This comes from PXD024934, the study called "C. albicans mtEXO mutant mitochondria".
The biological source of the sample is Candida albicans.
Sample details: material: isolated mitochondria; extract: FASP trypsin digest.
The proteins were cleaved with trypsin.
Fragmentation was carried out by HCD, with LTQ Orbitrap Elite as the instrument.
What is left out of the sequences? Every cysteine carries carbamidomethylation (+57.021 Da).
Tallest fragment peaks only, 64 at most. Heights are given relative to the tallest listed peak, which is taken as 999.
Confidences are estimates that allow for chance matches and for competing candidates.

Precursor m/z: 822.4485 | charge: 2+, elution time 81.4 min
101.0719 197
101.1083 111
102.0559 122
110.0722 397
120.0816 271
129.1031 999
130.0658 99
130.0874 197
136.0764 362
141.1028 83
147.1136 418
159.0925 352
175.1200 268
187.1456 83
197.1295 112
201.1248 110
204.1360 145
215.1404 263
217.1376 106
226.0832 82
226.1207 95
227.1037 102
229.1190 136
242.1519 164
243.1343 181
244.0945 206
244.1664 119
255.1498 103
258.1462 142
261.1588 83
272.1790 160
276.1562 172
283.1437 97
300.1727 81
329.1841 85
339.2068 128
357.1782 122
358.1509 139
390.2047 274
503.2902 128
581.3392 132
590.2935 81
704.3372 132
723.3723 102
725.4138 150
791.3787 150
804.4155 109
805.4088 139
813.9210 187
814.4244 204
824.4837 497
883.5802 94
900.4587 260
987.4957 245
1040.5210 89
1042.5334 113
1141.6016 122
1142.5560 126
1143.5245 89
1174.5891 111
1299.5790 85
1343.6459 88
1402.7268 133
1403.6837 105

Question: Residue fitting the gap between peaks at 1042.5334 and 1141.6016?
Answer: The gap equals 99.0682 and corresponds to valine (V), which has a residue mass of 99.0684.

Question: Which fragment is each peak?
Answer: imm(Q) (101.0719); a(1) (101.1083); imm(E) (102.0559); y(1)-H2O (129.1031); y(1)-NH3 (130.0874); y(1) (147.1136); y(2)-H2O (258.1462); y(2) (276.1562); internal-SQI (329.1841); b(3)-H2O (339.2068); internal-INE (357.1782); y(3) (390.2047); y(4) (503.2902); precursor-NH3++ (813.9210); precursor-NH3++ M+1 (814.4244); b(9) (1042.5334); b(10) (1141.6016); y(10) (1174.5891); y(12) (1402.7268)

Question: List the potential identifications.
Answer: {"KLDLDSQIEVINEK": "secure, 99%"}

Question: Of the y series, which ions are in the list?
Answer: y1, y2, y3, y4, y10 and y12.

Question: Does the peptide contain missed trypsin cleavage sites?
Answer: The enzyme failed to cut after K1, giving a count of 1.